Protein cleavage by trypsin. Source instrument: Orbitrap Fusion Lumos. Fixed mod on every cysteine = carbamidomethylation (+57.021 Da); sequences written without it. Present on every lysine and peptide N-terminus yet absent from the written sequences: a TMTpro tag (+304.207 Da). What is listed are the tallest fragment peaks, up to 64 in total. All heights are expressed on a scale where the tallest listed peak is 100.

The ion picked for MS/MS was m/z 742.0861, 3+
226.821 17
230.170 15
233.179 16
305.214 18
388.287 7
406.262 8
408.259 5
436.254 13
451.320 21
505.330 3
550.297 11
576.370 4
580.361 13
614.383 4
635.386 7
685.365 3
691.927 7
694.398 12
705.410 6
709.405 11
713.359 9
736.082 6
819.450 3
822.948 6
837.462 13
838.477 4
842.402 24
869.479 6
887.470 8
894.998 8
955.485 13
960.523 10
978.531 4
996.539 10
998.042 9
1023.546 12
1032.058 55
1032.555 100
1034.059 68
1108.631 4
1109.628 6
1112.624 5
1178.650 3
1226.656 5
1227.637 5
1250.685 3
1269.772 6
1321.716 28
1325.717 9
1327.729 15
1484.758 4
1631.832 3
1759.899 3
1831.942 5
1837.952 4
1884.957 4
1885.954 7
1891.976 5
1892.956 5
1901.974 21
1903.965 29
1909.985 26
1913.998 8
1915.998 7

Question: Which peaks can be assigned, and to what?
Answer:
b4	842.402
y1	451.320
tag ion	305.214
y4	837.462
b1	436.254
b5	955.485
y2	580.361
b6^2	694.398
y3	709.405
b2	550.297
b3	713.359
b9^2	887.470
y9^2	894.998
y5^2	635.386
y6^2	691.927
b8^2	822.948
precursor-H2O^3	736.082
y5	1269.772
a1	408.259
precursor^2	1112.624
y4-H2O	819.450
a3	685.365

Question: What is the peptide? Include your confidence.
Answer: MNYEIKQEEK, near certain, 99%

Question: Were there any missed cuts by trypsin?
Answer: 1 skipped, after K6.

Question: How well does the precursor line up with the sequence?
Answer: Compared with the calculated m/z (742.0870), the error amounts to -1.2 ppm.